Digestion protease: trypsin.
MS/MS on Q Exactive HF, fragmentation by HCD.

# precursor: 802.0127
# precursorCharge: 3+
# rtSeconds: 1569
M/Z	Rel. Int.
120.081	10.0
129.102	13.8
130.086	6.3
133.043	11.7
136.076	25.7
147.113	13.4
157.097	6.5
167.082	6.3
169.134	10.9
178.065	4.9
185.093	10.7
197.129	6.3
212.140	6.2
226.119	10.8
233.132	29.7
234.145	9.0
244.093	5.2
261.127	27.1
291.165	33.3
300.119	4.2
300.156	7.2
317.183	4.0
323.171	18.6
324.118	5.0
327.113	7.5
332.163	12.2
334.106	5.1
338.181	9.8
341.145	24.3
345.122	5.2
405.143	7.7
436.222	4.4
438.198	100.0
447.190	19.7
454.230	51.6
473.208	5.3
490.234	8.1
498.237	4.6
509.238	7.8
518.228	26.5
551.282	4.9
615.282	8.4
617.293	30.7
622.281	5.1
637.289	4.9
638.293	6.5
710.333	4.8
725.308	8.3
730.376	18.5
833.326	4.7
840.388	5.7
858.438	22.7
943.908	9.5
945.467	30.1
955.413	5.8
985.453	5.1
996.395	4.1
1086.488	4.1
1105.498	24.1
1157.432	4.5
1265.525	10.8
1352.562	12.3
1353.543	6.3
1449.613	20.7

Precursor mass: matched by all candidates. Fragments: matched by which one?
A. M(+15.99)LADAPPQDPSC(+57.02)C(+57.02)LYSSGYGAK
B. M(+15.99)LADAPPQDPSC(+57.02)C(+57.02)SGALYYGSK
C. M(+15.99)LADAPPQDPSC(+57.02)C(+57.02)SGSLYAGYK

Answer: B

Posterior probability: 0.99
Peak labels:
129.10 → y1-H2O
130.09 → y1-NH3
133.04 → imm. C(cam)
136.08 → imm. Y
147.11 → y1
157.10 → internal-PS-CO
167.08 → internal-PS-H2O
185.09 → internal-PS
197.13 → b2-CH4SO
226.12 → internal-PQ
233.13 → a2
234.15 → y2
244.09 → internal-QD
261.13 → b2
291.17 → y3
300.12 → internal-DPS
300.16 → internal-LAD
323.17 → internal-PPQ
327.11 → internal-PSC(+57.02)-H2O
332.16 → b3
341.15 → internal-PQD
345.12 → internal-PSC(+57.02)
436.22 → y4-H2O
438.20 → internal-PPQD
447.19 → b4
454.23 → y4
490.23 → a5
518.23 → b5
551.28 → b6-CH4SO
615.28 → b6
617.29 → y5
622.28 → internal-PPQDPS
725.31 → y13++
730.38 → y6
840.39 → b8
858.44 → y8
943.91 → y17++
945.47 → y9
955.41 → b9
1105.50 → y10
1265.53 → y11
1352.56 → y12
1449.61 → y13